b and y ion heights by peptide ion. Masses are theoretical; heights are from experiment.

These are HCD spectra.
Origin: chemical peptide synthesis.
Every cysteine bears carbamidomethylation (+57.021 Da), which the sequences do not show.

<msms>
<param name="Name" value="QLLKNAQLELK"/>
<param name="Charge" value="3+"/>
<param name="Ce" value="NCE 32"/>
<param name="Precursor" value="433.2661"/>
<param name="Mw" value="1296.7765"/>
<x>147.113 242.150 260.197 355.234 389.239 502.324 528.824 630.382 701.419 943.557</x>
<relInt>829 220 999 120 490 889 110 320 809 70</relInt>
<annotation>"y1" "b2" "y2" "b3" "y3" "y4" "y9 2+" "y5" "y6" "y8"</annotation>
</msms>

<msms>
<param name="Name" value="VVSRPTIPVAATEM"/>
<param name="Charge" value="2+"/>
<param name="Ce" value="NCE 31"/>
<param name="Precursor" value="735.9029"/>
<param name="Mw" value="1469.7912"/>
<x>150.058 199.144 279.101 377.235 380.149 425.761 442.277 451.186 475.295 510.814 522.223 546.332 596.856 640.378 661.377 718.344 753.462 850.515 949.583 1020.620 1091.657 1192.705 1272.662 1321.747</x>
<relInt>100 100 170 40 180 559 90 50 300 599 60 240 110 50 20 210 999 30 539 420 450 240 50 40</relInt>
<annotation>"y1" "b2" "y2" "b7 2+" "y3" "b8 2+" "b4" "y4" "b9 2+" "b10 2+" "y5" "b11 2+" "b12 2+" "b6" "b13 2+" "y7" "b7" "b8" "b9" "b10" "b11" "b12" "y12" "b13"</annotation>
</msms>

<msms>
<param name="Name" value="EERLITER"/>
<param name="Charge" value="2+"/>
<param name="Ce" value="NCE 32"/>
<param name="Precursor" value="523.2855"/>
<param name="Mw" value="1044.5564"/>
<x>175.119 259.092 304.162 394.243 405.209 415.194 458.764 518.293 528.278 631.377 641.362 742.409 871.452</x>
<relInt>549 30 90 340 250 80 999 230 60 200 90 70 220</relInt>
<annotation>"y1" "b2" "y2" "y6 2+" "y3" "b3" "y7 2+" "y4" "b4" "y5" "b5" "b6" "b7"</annotation>
</msms>

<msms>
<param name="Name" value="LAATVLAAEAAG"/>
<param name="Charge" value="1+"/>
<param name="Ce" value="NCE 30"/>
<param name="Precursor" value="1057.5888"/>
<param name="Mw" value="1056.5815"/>
<x>185.128 256.166 357.213 456.282 569.366 640.403 711.440 840.483 911.520</x>
<relInt>216 338 297 999 486 567 432 297 203</relInt>
<annotation>"b2" "b3" "b4" "b5" "b6" "b7" "b8" "b9" "b10"</annotation>
</msms>

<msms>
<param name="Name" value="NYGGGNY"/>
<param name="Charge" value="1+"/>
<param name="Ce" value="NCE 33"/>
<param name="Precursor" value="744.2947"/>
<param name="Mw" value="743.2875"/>
<x>182.081 278.114 296.124 335.135 353.146 392.156 410.167 449.178 467.188 563.221 630.252</x>
<relInt>277 759 638 674 241 554 217 999 530 217 337</relInt>
<annotation>"y1" "b2" "y2" "b3" "y3" "b4" "y4" "b5" "y5" "b6" "y6"</annotation>
</msms>

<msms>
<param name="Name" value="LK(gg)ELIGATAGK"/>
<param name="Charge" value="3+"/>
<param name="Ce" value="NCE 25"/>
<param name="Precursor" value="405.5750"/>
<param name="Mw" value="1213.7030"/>
<x>147.113 188.613 204.134 243.140 252.642 275.171 299.682 309.184 356.229 376.219 447.256 485.272 504.278 598.356 617.362 711.440 768.461 839.499</x>
<relInt>20 30 110 10 10 110 30 30 40 210 100 140 999 649 80 50 50 10</relInt>
<annotation>"y1" "y4 2+" "y2" "b3 2+" "y6 2+" "y3" "b4 2+" "y7 2+" "b2" "y4" "y5" "b3" "y6" "b4" "y7" "b5" "b6" "b7"</annotation>
</msms>

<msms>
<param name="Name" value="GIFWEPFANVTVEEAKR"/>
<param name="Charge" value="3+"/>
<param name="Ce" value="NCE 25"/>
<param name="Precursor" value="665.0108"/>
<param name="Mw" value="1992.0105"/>
<x>171.113 175.119 318.181 504.261 558.804 632.336 633.303 680.865 731.405 745.386 832.452 838.426 911.960 1045.564 1116.601 1360.722</x>
<relInt>70 10 100 30 20 50 40 999 20 300 50 210 100 20 10 20</relInt>
<annotation>"b2" "y1" "b3" "b4" "y10 2+" "y5" "b5" "y12 2+" "y6" "y13 2+" "y7" "y14 2+" "y15 2+" "y9" "y10" "y12"</annotation>
</msms>

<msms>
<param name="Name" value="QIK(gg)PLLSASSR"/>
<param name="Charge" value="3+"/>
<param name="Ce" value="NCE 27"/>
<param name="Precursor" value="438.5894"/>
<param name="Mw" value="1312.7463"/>
<x>175.119 242.150 254.130 262.151 310.672 349.183 420.220 484.288 507.252 536.809 620.336 694.425 733.420 807.509 830.473</x>
<relInt>30 50 30 20 10 260 260 40 999 50 190 40 20 20 30</relInt>
<annotation>"y1" "b2" "y5 2+" "y2" "y6 2+" "y3" "y4" "b3" "y5" "y9 2+" "y6" "b5" "y7" "b6" "y8"</annotation>
</msms>

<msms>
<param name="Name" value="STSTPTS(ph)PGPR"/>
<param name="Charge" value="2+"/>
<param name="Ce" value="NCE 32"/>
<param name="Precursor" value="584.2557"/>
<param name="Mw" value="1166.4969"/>
<x>175.119 189.087 272.172 329.193 377.167 396.176 426.246 446.700 575.267 593.244 791.345 892.392 979.424</x>
<relInt>20 440 40 20 20 609 559 120 30 30 999 120 270</relInt>
<annotation>"y1" "b2" "y2" "y3" "b4" "y7 2+" "y4" "y8 2+" "b6" "y5" "y7" "y8" "y9"</annotation>
</msms>